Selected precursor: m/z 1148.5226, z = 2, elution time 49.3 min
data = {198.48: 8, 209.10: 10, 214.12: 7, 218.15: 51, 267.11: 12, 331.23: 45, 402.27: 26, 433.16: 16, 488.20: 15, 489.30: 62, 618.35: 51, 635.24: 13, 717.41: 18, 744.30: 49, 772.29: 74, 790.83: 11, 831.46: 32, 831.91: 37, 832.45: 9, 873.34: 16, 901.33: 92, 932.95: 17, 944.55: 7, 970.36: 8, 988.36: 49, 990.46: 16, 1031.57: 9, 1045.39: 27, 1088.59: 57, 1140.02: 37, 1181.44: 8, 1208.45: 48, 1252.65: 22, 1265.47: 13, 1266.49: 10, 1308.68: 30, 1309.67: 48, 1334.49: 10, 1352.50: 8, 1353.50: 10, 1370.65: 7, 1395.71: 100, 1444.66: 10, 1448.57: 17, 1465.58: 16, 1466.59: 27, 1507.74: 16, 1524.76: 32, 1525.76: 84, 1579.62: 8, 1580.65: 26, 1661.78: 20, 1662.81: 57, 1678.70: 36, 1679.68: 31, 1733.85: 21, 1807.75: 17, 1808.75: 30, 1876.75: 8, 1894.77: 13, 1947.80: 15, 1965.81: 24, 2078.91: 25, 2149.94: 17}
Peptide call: STEDMAHESGYGSLNVESALAK - near certain
Chemical formula: C95H150N26O38S; Precursor mass error: -0.8 ppm; Explained intensity: 76%; Cleavages seen: 17 of 21; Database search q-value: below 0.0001; Observed mass: 2295.031 Da
Peak annotations:
  209.10 AH internal
  214.12 NV internal
  218.15 y2
  267.11 HE internal
  331.23 y3
  402.27 y4
  433.16 b4
  489.30 y5
  618.35 y6
  635.24 b6
  717.41 y7
  744.30 a7
  772.29 b7
  831.46 y8
  873.34 a8
  901.33 b8
  944.55 y9
  970.36 b9-H2O
  988.36 b9
  1031.57 y10
  1045.39 b10
  1088.59 y11
  1140.02 parent-NH3^2
  1208.45 b11
  1265.47 b12
  1308.68 y13
  1309.67 y13 iso1
  1334.49 b13-H2O
  1352.50 b13
  1353.50 b13 iso1
  1395.71 y14
  1465.58 b14
  1466.59 b14 iso1
  1507.74 y15-NH3
  1524.76 y15
  1579.62 b15
  1678.70 b16
  1807.75 b17
  1808.75 b17 iso1
  1876.75 b18-H2O
  1894.77 b18
  1947.80 b19-H2O
  1965.81 b19
  2078.91 b20
  2149.94 b21

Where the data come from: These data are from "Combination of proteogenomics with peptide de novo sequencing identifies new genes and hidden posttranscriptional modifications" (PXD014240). Origin (species): Sordaria macrospora. Experimental condition: strain: R19027 (wild type); genotype: wild type; genome: PRJNA391581; material: mycelium; time: 7 days; medium: BMM liquid medium; method: trypsin digestion, pH 8. Protease: trypsin.